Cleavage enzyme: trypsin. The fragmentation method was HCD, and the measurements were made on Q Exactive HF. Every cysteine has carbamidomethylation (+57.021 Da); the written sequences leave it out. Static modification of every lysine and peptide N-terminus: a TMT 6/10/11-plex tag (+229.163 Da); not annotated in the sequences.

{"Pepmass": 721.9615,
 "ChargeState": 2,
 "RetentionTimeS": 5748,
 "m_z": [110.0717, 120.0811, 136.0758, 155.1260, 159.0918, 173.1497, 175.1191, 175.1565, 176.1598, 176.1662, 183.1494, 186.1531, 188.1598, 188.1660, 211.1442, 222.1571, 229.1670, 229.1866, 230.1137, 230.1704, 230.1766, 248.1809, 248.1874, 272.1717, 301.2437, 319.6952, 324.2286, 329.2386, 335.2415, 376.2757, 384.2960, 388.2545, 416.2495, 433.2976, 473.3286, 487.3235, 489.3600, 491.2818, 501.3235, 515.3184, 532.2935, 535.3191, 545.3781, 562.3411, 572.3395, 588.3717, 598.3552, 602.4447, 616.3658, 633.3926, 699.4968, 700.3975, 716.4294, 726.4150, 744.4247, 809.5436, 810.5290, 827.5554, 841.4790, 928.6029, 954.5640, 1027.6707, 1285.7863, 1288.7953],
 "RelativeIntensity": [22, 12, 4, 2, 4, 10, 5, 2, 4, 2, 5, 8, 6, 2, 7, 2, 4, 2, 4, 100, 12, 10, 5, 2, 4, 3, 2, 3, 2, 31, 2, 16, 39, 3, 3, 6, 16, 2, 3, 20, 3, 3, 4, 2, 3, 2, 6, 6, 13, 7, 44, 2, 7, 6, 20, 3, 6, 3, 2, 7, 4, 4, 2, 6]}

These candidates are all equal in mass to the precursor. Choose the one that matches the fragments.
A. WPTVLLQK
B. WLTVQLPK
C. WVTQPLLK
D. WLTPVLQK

Choose C, WVTQPLLK.

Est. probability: 0.99
Labelled peaks: 230.1704 tag ion; 699.4968 y4; 416.2495 b1; 376.2757 y1; 515.3184 b2; 744.4247 b4; 388.2545 a1; 489.3600 y2; 616.3658 b3; 716.4294 a4; 928.6029 y6; 211.1442 int PL; 726.4150 b4-H2O; 810.5290 y5-NH3; 598.3552 b3-H2O; 487.3235 a2; 602.4447 y3; 183.1494 int PL-CO; 159.0918 imm W; 954.5640 b6; 1027.6707 y7; 230.1137 int TQ; 827.5554 y5; 324.2286 int PLL; 588.3717 a3; 841.4790 b5